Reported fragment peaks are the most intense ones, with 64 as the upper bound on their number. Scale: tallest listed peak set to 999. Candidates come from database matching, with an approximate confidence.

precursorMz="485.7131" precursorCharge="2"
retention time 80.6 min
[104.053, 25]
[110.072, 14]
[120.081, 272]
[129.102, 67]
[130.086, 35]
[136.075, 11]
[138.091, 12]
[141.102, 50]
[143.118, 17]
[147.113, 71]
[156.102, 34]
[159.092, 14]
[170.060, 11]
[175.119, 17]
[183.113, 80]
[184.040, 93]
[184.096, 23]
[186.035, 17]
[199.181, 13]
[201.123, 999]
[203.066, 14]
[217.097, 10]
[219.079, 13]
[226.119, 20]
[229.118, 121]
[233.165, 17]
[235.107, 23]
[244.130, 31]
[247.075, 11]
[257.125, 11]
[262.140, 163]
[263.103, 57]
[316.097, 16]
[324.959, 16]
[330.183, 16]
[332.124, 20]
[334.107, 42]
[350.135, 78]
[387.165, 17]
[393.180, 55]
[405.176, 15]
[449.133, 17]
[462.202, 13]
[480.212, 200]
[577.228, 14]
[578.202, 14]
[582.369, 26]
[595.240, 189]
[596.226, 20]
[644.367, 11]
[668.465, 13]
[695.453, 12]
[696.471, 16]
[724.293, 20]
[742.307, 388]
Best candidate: DLFDSMDK (prob. 0.99)
Elemental formula: C41H63N9O16S
Monoisotopic mass: 969.4113 Da
Mass error: +0.3 ppm
Bonds covered: 6 of 7
Organism: Homo sapiens
Neutral mass: 969.412 Da
Order not shown by the fragments: D1-L2
Peak labels:
mz,ion
201.123,a2
742.307,y6
120.081,imm(F)
480.212,y4
595.240,y5
262.140,y2
229.118,b2
350.135,internal FDS
147.113,y1
129.102,y1-H2O
263.103,internal FD
393.180,y3
334.107,internal DSM
130.086,y1-NH3
244.130,y2-H2O
104.053,imm(M)
235.107,internal FD-CO
332.124,internal FDS-H2O
724.293,y6-H2O
449.133,internal DSMD
316.097,internal DSM-H2O
577.228,y5-H2O
203.066,internal DS
462.202,y4-H2O
219.079,internal SM
247.075,internal MD

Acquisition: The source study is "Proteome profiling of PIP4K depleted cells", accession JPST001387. Sample: Homo sapiens. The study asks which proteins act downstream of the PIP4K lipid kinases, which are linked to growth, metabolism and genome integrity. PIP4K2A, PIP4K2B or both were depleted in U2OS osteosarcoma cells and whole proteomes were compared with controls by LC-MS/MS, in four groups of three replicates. The sample was digested using trypsin. The peptides were measured on Q Exactive.